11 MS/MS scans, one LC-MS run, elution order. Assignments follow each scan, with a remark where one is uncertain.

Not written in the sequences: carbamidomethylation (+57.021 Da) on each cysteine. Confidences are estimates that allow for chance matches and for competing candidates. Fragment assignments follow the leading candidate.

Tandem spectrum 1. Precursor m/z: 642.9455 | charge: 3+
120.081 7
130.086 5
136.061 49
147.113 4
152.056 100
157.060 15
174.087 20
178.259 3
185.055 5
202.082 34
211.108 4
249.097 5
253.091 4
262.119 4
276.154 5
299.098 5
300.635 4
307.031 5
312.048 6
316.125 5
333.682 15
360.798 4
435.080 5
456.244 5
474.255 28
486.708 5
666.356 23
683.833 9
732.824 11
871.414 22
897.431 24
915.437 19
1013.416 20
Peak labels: 147.113 y1+ +K; 276.154 y2+ +E; 474.255 y4+ +PT; 1013.416 y9+; 732.824 y13++; 202.082 b2+ +NS; 316.125 b3+ +N; 130.086 y1-NH3+; 456.244 y4-H2O+; 915.437 y9-H3PO4+; 683.833 y13-H3PO4++; 185.055 b2-NH3+; 299.098 b3-NH3+; 174.087 a2+; 120.081 immonium F
Proposed peptides: {"NSNFSVQHPSSTS(ph)PTEK": "tentative", "NSNFSVQHPSS(ph)TSPTEK": "doubtful", "NSNFSVQHPSST(ph)SPTEK": "doubtful", "NSNFSVQHPS(ph)STSPTEK": "doubtful"}
Localization is not certain.

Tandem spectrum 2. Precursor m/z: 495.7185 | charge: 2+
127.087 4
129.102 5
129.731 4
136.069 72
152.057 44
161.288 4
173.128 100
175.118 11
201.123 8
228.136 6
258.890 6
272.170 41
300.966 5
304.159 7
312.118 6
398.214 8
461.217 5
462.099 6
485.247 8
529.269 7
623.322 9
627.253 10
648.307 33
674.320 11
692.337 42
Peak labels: 175.118 y1+ +R; 272.170 y2+ +P; 627.253 y5+ +STS(ph); 201.123 b2+ +SL; 529.269 y5-H3PO4+; 692.337 y6-H3PO4+; 173.128 a2+
Proposed peptides: {"SLYSTS(ph)PR": "tentative", "SLYS(ph)TSPR": "tentative"}
Localization is not certain.

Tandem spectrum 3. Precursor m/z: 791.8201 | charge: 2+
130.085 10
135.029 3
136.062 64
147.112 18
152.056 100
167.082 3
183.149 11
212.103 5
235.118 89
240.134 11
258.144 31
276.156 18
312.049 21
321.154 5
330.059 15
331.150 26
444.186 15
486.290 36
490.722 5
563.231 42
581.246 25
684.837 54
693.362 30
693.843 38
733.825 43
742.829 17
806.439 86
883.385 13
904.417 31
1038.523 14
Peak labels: 147.112 y1+ +K; 276.156 y2+ +E; 486.290 y4+ +PI; 904.417 y8+; 235.118 b2+ +HP; 130.085 y1-NH3+; 258.144 y2-H2O+; 806.439 y8-H3PO4+; 331.150 b3-H2O+; 581.246 b5-H3PO4+; 742.829 precursor-H3PO4++; 212.103 int. PN
Proposed peptides: {"HPNYS(ph)PPGS(ph)PIEK": "fairly confident"}

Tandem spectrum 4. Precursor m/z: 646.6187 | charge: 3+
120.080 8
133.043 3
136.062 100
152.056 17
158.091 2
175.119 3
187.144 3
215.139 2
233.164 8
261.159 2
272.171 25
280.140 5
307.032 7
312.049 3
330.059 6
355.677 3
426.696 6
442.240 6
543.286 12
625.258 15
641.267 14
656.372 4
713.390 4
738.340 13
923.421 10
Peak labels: 175.119 y1+ +R; 272.171 y2+ +P; 641.267 y5+ +TTS(ph); 280.140 b3+ +AAH; 625.258 b6+ +TED; 738.340 b7+ +I; 426.696 b8++ +N; 923.421 b9+ +A; 158.091 y1-NH3+; 442.240 y4-H3PO4+; 543.286 y5-H3PO4+; 656.372 y6-H3PO4+; 187.144 int. TL-CO; 215.139 int. TL; 133.043 immonium C(cam)
Proposed peptides: {"AAHTEDINACTLTTS(ph)PR": "fairly confident"}

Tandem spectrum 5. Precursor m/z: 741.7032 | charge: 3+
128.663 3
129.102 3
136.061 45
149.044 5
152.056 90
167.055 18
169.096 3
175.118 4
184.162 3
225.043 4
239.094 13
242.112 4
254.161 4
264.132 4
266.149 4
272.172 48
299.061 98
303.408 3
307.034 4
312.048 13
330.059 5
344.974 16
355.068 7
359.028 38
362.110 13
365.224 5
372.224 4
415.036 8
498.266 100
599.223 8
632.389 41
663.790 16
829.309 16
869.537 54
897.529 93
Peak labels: 175.118 y1+ +R; 272.172 y2+ +P; 498.266 y4+ +PE; 663.790 y12++; 254.161 b2+ +RP; 632.389 b6+; 365.224 b7++ +P; 897.529 b9+ +PA; 869.537 a9+; 266.149 int. APP
Proposed peptides: {"RPPPLAPPAPPSPAS(ph)PDPEPR": "leaning", "RPPPLAPPAPPS(ph)PASPDPEPR": "doubtful"}
Localization is not certain.

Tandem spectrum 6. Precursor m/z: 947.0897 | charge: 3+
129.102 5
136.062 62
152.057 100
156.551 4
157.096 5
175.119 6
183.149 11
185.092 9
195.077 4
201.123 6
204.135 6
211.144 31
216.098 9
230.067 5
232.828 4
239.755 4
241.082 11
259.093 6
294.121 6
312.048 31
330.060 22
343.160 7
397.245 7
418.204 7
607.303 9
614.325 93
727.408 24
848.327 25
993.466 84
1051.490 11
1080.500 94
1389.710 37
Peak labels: 204.135 y2+ +GK; 607.303 y7+; 993.466 y11+; 1080.500 y12+ +S; 1389.710 y15+ +PLV; 848.327 b8+; 129.102 y1-H2O+; 1051.490 y22-H2O++; 294.121 b3-H3PO4+; 216.098 int. TGG; 343.160 int. SPSA; 397.245 int. SPLV
Proposed peptides: {"S(ph)HSTGGLQDTGNQSPLVSPSAMSSSAAGK": "tentative", "SHS(ph)TGGLQDTGNQSPLVSPSAMSSSAAGK": "doubtful", "SHST(ph)GGLQDTGNQSPLVSPSAMSSSAAGK": "doubtful"}
Localization is not certain.

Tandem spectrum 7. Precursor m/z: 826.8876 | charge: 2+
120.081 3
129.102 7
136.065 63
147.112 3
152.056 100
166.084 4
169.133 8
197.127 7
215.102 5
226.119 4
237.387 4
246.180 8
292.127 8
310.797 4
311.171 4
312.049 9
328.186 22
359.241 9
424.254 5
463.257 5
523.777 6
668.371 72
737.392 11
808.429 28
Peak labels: 359.241 y3+ +ALR; 668.371 y6+ +PPD; 215.102 b2+ +VD; 328.186 b3+ +L; 737.392 y7-H3PO4+; 808.429 y8-H3PO4+
Proposed peptides: {"VDLYQQAS(ph)PPDALR": "fairly confident"}

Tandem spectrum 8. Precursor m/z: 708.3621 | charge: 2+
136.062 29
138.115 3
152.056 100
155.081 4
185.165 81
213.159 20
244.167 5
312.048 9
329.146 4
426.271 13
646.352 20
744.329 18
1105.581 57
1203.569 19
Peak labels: 244.167 y2+ +PK; 744.329 y6+; 1203.569 y11+; 213.159 b2+ +VI; 426.271 y4-H3PO4+; 646.352 y6-H3PO4+; 1105.581 y11-H3PO4+; 185.165 a2+
Proposed peptides: {"VISGTTLGYLS(ph)PK": "fairly confident"}

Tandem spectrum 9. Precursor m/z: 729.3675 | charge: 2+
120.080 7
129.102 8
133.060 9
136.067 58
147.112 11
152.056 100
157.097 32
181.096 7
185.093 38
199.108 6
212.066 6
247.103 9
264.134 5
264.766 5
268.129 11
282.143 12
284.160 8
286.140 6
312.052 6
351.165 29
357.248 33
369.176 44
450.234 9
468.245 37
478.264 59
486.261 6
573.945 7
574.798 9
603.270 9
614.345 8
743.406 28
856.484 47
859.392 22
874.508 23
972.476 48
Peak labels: 147.112 y1+ +K; 357.248 y3+ +PI; 859.392 y7+; 972.476 y8+ +L; 185.093 b2+ +SP; 286.140 b3+ +T; 129.102 y1-H2O+; 614.345 y6-H3PO4+; 874.508 y8-H3PO4+; 268.129 b3-H2O+; 369.176 b4-H2O+; 468.245 b5-H2O+; 157.097 a2+; 181.096 int. PT-H2O; 199.108 int. PT; 120.080 immonium F
Proposed peptides: {"SPTTVLFTSS(ph)PIK": "tentative", "SPTTVLFT(ph)SSPIK": "doubtful", "SPTTVLFTS(ph)SPIK": "doubtful"}
Localization is not certain.

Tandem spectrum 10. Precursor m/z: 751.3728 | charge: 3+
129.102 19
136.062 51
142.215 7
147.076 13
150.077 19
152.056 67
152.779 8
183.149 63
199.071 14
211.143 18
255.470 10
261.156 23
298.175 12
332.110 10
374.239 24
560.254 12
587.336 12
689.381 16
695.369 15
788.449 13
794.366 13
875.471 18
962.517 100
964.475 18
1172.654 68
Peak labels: 261.156 y2+ +NK; 374.239 y3+ +I; 689.381 y6+ +DSL; 788.449 y7+ +V; 962.517 y9+ +SS; 1172.654 y11+ +PL; 129.102 y1-H2O+; 695.369 b8-H3PO4+; 183.149 int. PL-CO; 211.143 int. PL; 298.175 int. PLS
Proposed peptides: {"VAS(ph)PGSTIDTAPLSSVDSLINK": "tentative", "VASPGS(ph)TIDTAPLSSVDSLINK": "doubtful", "VASPGST(ph)IDTAPLSSVDSLINK": "doubtful", "VASPGSTIDT(ph)APLSSVDSLINK": "doubtful"}
Localization is not certain.

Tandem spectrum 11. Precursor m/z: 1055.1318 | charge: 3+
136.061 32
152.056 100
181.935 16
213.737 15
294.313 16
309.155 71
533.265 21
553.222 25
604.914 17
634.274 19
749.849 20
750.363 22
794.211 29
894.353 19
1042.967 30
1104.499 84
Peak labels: 533.265 y4+; 894.353 y7+ +DMD; 1104.499 y9+ +PI; 1042.967 y19-H3PO4++; 553.222 b5-H2O+
Proposed peptides: {"DEPQTVPDVPSFGESPPLS(ph)PIDMDTQER": "doubtful", "DEPQTVPDVPSFGES(ph)PPLSPIDMDTQER": "doubtful"}
Localization is not certain.

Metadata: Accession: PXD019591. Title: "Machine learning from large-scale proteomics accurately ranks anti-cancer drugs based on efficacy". Sample origin: Homo sapiens. Sample details: material: cancer cell line. Proteolysis was carried out with trypsin. MS instrument: Q Exactive Plus.